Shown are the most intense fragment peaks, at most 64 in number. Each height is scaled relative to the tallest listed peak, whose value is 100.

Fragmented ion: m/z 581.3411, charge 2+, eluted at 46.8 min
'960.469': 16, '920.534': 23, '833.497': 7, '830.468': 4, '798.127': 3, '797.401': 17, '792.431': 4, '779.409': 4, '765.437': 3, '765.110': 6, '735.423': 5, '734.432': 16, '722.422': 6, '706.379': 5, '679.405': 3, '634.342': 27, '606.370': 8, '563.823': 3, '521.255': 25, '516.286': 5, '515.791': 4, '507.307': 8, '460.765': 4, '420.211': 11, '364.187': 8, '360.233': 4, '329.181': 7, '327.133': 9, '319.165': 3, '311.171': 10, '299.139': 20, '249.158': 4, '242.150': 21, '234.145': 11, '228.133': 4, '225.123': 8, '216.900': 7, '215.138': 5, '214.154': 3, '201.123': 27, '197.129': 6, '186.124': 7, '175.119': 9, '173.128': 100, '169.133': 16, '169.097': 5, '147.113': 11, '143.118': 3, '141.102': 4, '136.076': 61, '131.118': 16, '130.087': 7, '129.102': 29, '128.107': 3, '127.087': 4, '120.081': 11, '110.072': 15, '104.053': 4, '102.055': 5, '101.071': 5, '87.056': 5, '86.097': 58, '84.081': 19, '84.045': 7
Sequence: LQSVQVFGRK - 0.99
Elemental formula: C52H88N16O14
Monoisotopic mass: 1160.6666 Da
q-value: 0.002
Stretches of unproven order: L1-Q2, G8-R9
Peak assignments:
86.097: imm L/I
129.102: y1-H2O
920.534: y8
242.150: b2
84.081: imm K-NH3
734.432: y6
120.081: imm F
147.113: y1
311.171: b3-H2O
507.307: y4
225.123: b2-NH3
606.370: y5
84.045: imm Q-NH3
130.087: y1-NH3
329.181: b3
833.497: y7
101.071: imm Q
516.286: y9-NH3²⁺
460.765: y8²⁺
515.791: y9-H2O²⁺
360.233: y3
214.154: a2

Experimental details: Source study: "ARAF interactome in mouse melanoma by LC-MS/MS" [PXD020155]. Organism(s): Mus musculus. Sample details: strain: NRAS-mutated mouse melanoma cells; material: cultured melanoma cells; medium: HAM F-12 with 10% fetal bovine serum; extract: anti-ARAF immunoprecipitation, on-bead tryptic digest. Digested with trypsin. Mass spectrometer Q Exactive HF-X, fragmentation HCD.